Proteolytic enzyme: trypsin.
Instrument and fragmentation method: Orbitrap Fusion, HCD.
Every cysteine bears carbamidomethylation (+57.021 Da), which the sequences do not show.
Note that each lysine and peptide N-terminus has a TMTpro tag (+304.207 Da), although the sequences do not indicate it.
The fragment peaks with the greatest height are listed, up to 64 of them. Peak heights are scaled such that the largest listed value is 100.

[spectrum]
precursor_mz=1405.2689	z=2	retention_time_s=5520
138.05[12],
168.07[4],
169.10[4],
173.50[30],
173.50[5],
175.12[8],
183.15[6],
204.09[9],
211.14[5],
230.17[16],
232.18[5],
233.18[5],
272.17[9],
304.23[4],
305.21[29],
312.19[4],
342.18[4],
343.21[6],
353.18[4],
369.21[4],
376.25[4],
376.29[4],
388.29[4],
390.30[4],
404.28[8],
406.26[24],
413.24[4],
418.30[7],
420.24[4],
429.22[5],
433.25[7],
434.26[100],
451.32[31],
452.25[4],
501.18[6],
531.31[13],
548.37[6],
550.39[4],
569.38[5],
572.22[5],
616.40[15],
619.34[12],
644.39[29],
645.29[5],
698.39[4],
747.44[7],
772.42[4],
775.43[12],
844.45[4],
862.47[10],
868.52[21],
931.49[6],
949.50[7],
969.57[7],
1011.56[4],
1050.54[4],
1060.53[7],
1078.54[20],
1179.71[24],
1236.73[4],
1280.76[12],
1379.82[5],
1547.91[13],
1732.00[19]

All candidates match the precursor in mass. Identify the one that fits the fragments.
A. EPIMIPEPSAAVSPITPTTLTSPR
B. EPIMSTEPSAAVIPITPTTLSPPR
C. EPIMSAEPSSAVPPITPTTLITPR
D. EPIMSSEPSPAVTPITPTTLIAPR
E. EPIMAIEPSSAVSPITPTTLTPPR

Option: D; peptide: EPIMSSEPSPAVTPITPTTLIAPR. b and y ions matched: 6 for A, 7 for B, 7 for C, 18 for D and 6 for E.

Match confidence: 99%
Interpreted peaks: 169.10 (int PA), 175.12 (y1), 183.15 (int PI-CO), 211.14 (int PI), 272.17 (y2), 305.21 (tag ion), 312.19 (int TPI), 342.18 (int PIM), 343.21 (y3), 353.18 (int PSPA), 369.21 (int PAVT), 406.26 (a1), 413.24 (int TPIT), 429.22 (int PIMS), 434.26 (b1), 452.25 (int PSPAV), 531.31 (b2), 569.38 (y5), 616.40 (a3), 644.39 (b3), 645.29 (int PIMSSE), 747.44 (a4), 775.43 (b4), 844.45 (b5-H2O), 862.47 (b5), 868.52 (y8), 931.49 (b6-H2O), 949.50 (b6), 969.57 (y9), 1050.54 (a7), 1060.53 (b7-H2O), 1078.54 (b7), 1179.71 (y11), 1280.76 (y12), 1379.82 (y13), 1547.91 (y15), 1732.00 (y17)